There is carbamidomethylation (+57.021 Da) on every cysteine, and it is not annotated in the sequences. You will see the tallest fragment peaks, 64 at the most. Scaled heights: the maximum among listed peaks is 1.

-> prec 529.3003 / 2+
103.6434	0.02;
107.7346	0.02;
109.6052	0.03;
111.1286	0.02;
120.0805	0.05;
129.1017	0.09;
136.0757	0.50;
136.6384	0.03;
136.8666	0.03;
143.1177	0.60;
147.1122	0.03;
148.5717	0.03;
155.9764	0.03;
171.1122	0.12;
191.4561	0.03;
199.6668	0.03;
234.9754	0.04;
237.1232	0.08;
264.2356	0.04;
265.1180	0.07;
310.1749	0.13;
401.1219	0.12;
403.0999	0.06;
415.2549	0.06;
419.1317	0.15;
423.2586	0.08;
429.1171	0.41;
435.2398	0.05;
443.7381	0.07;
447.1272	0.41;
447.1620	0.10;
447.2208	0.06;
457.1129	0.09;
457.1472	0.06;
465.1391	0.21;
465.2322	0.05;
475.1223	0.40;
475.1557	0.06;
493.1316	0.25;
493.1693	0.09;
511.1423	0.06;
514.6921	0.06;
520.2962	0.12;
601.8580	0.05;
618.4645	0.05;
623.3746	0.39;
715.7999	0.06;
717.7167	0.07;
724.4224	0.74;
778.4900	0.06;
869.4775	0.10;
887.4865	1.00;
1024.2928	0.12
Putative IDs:
1. GLYTSLIYK (almost certain)
Molecular formula: C51H80N10O14; Monoisotopic mass: 1056.5855 Da; Mass error: +0.5 ppm; Bond coverage: 6 of 8; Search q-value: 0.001; Measured neutral mass: 1056.586 Da
Peak identities: 147.1122 (y(1)), 310.1749 (y(2)), 423.2586 (y(3)), 623.3746 (y(5)), 724.4224 (y(6)), 887.4865 (y(7)), 171.1122 (b(2)), 129.1017 (y(1)-H2O), 869.4775 (y(7)-H2O), 435.2398 (y(7)-H2O^2), 143.1177 (a(2)), 520.2962 (prec-H2O^2), 237.1232 (YT-CO internal), 265.1180 (YT internal), 415.2549 (TSLI internal), 465.2322 (LYTS internal), 136.0757 (Y immonium)

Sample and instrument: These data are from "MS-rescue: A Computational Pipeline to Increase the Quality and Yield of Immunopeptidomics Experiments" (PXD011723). The biological material was derived from Homo sapiens. Proteolytic digestion was not part of the sample preparation. The mass spectrometer used for acquisition was Orbitrap Fusion Lumos.